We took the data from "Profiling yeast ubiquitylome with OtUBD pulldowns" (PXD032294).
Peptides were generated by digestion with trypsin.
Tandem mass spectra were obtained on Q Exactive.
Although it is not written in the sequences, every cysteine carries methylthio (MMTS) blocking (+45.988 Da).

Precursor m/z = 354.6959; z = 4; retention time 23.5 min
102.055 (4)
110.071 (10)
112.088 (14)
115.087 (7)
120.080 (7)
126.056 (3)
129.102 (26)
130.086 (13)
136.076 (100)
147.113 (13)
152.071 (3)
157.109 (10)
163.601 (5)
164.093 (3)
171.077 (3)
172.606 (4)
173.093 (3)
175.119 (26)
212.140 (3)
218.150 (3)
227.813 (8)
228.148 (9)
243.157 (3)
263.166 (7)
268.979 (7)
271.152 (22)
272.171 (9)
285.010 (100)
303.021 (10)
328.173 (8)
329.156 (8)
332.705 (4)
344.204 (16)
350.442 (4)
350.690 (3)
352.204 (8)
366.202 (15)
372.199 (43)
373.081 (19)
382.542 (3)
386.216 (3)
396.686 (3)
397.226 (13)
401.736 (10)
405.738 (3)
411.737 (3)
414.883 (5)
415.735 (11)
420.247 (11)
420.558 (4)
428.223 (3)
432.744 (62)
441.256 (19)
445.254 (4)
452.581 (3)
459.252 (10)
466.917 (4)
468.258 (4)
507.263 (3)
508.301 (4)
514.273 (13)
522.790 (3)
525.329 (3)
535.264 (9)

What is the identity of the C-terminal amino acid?
Arginine, i.e. R.

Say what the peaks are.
{"y1": 175.119, "y2": 272.171, "y4": 525.329, "y4²⁺": 263.166, "y5³⁺": 227.813, "y6²⁺": 405.738, "y7²⁺": 441.256, "y8²⁺": 522.790, "y9³⁺": 382.542, "y10³⁺": 420.558, "b2": 271.152, "b3": 372.199, "b4": 535.264, "y1-H2O": 157.109, "y4-NH3": 508.301, "y5-NH3²⁺": 332.705, "y6-NH3²⁺": 397.226, "y7-NH3²⁺": 432.744, "y8-NH3²⁺": 514.273, "a2": 243.157, "a3": 344.204, "precursor-NH3⁴⁺": 350.442, "E immonium": 102.055, "R-NH3 immonium": 112.088, "Y immonium": 136.076, "precursor-NH3⁴⁺ M+1": 350.690}

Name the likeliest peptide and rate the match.
RNTYAERPRPR (prob. 0.99)